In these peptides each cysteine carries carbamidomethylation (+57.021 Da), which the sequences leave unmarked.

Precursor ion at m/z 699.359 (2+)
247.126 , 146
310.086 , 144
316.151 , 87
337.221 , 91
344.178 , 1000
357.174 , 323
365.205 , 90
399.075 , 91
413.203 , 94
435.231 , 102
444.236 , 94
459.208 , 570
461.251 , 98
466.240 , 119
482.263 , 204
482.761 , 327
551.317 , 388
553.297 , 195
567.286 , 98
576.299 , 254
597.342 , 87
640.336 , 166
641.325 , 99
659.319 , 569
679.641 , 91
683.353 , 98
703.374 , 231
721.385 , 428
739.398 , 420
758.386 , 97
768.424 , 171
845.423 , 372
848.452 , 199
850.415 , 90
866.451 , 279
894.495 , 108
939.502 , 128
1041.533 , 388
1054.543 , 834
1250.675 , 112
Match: TSPAPVSVSIDPVE (0.99)
Elemental formula: C61H100N14O23
Intensity explained: 68%
Bonds covered: 8 of 13
From protein: Succinyl-diaminopimelate desuccinylase (dapE, B8GYE7)
Residues: 2-15
Observed mass: 1396.703 Da
Specificity: one end was not made by the enzyme
Order taken from the database: T1-A4, P5-V6, S9-I10
Annotation:
247.126 → y2+
316.151 → int SID
344.178 → y3+
357.174 → b4+
413.203 → int SIDP
459.208 → y4+
551.317 → int PAPVSV
553.297 → b6+
640.336 → b7+
641.325 → y6-H2O+
659.319 → y6+
721.385 → b8-H2O+
739.398 → b8+
758.386 → y7+
845.423 → y8+
939.502 → b10+
1041.533 → y10+
1054.543 → b11+
1250.675 → b13+

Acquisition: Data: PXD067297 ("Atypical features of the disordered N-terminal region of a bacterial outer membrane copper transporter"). The sample comes from Caulobacter vibrioides NA1000. Sample conditions: strain: NA1000; medium: PYE. Protein cleavage by trypsin. Measured on timsTOF Pro.